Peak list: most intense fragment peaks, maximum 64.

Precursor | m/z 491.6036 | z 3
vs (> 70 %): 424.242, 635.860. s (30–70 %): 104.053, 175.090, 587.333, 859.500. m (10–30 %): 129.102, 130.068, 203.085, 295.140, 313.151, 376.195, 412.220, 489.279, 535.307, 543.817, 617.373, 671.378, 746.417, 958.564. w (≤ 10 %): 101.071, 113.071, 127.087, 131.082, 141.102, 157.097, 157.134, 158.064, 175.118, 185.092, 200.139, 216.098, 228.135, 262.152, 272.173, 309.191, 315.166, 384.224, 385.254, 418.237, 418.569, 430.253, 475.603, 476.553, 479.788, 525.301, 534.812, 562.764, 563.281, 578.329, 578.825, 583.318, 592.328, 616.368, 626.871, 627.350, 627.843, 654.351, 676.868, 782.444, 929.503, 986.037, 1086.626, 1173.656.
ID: MAPSQVLEKLNSR [secure]
Monoisotopic mass: 1471.7817 Da; Error: +4.9 ppm; Intensity explained: 85%; Bonds covered: 12 of 12; Source protein: Ribosome-binding factor A (rbfA, B2UQQ2); Stretches of unproven order: none
Interpreted peaks:
m/z 101.071: Q immonium
m/z 104.053: M immonium
m/z 157.097: int. PS-CO
m/z 175.090: a2+
m/z 175.118: y1+
m/z 185.092: int. PS
m/z 200.139: int. QV-CO
m/z 203.085: b2+
m/z 216.098: int. SQ
m/z 228.135: int. QV
m/z 262.152: y2+
m/z 295.140: int. PSQ-H2O
m/z 309.191: y5++
m/z 313.151: int. PSQ
m/z 315.166: int. SQV
m/z 376.195: y3+
m/z 412.220: int. PSQV
m/z 424.242: y11+++
m/z 430.253: y7++
m/z 479.788: y8++
m/z 489.279: y4+
m/z 525.301: int. PSQVL
m/z 534.812: y9-H2O++
m/z 535.307: y9-NH3++
m/z 543.817: y9++
m/z 578.329: y10-H2O++
m/z 578.825: y10-NH3++
m/z 587.333: y10++
m/z 617.373: y5+
m/z 627.350: y11-NH3++
m/z 635.860: y11++
m/z 654.351: int. PSQVLE
m/z 671.378: y12++
m/z 746.417: y6+
m/z 859.500: y7+
m/z 958.564: y8+
m/z 1086.626: y9+
m/z 1173.656: y10+

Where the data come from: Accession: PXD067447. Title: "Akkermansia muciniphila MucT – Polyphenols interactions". Source organism: Akkermansia muciniphila ATCC BAA-835. Experimental condition: strain: MucT (ATCC BAA-835); material: cells; medium: basal medium; treatment: vehicle control; time: 21 h. Peptides were generated by digestion with trypsin. Acquired on Orbitrap Exploris 480 with HCD.